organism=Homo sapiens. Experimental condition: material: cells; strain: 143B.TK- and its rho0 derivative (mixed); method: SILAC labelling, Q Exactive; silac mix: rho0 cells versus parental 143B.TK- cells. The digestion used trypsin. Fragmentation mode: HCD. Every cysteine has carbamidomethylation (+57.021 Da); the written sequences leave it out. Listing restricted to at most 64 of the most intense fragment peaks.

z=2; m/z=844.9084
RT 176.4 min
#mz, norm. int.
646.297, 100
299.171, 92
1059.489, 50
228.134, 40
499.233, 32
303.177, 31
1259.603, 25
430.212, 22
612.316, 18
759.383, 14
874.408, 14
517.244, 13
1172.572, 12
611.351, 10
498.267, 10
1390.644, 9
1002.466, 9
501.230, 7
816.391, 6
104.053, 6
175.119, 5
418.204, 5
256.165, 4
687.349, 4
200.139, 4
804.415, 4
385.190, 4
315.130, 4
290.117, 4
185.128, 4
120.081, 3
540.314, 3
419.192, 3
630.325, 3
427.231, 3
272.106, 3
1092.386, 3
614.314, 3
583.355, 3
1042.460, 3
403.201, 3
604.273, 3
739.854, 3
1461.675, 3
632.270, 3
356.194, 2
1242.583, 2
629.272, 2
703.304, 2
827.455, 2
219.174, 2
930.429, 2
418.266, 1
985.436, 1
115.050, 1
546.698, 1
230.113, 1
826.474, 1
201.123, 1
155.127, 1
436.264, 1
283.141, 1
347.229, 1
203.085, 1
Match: [Carbamyl]-AIAMSLGQDIPMDQR
How sure: secure
Elemental formula: C69H117N21O24S2 | Calculated monoisotopic mass: 1687.8022 Da | Precursor error: +0.0 ppm | Matched intensity: 85% | Bonds covered: 13 of 14 | Taxon: Homo sapiens | Precursor neutral mass: 1687.802 Da | Stretches of unproven order: P11-M12
Identified fragments: 104.05 imm(M), 115.05 b1, 175.12 y1, 185.13 internal-IA, 200.14 a2, 201.12 internal-SL, 203.09 internal-AM, 228.13 b2, 272.11 internal-AMS-H2O, 290.12 internal-AMS, 299.17 b3, 303.18 y2, 403.20 internal-IAMS, 418.20 y3, 430.21 b4, 499.23 b5-H2O, 517.24 b5, 612.32 b6-H2O, 629.27 y5-NH3, 630.33 b6, 646.30 y5, 687.35 b7, 759.38 y6, 874.41 y7, 930.43 b9, 985.44 y8-NH3, 1002.47 y8, 1042.46 y9-NH3, 1059.49 y9, 1172.57 y10, 1242.58 y11-NH3, 1259.60 y11, 1390.64 y12, 1461.68 y13